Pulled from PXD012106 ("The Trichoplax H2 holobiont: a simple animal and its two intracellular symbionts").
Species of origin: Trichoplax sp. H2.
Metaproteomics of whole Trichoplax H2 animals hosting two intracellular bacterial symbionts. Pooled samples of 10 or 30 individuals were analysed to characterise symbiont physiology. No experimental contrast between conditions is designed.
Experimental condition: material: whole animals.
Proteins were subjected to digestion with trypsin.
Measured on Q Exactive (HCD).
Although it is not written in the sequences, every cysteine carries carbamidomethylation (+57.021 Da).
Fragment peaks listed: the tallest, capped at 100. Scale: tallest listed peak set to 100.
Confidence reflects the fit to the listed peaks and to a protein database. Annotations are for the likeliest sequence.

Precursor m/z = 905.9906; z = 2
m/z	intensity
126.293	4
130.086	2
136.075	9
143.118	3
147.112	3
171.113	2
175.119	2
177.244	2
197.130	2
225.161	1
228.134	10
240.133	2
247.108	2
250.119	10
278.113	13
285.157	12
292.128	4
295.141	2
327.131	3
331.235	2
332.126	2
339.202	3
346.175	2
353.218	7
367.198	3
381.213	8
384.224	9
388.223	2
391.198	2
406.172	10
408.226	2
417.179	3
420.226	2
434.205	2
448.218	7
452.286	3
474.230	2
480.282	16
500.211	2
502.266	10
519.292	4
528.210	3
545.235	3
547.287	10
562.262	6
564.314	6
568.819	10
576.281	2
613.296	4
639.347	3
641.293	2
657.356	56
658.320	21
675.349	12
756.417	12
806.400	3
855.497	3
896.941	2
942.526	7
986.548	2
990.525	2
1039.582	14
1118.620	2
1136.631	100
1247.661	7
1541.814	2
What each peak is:
y1: 147.11
y3: 331.24
y7: 657.36
y8: 756.42
y9: 855.50
y10: 942.53
y11: 1039.58
y12: 1136.63
y12++: 568.82
y15: 1541.81
b4: 384.22
b5: 547.29
b6: 675.35
y1-NH3: 130.09
y7-H2O: 639.35
y12-H2O: 1118.62
y13-NH3: 1247.66
b4-NH3: 367.20
b6-NH3: 658.32
a5: 519.29
int. GI-CO: 143.12
int. GI: 171.11
int. VP: 197.13
int. IN: 228.13
int. NY-CO: 250.12
int. NY: 278.11
int. GIN: 285.16
int. YQ: 292.13
int. PGGD: 327.13
int. VVPG: 353.22
int. PPSV: 381.21
int. INY: 391.20
int. NYQ: 406.17
int. GINY: 448.22
int. PPSVV: 480.28
imm Y: 136.08
Sequence: VGINYQPPSVVPGGDLAK
Estimated probability: 99%
Modifications: none; Backbone bonds with an ion: 11 of 17; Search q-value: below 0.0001; Measured neutral mass: 1809.967 Da; Order not shown by the fragments: V1-I3, P12-D15, L16-A17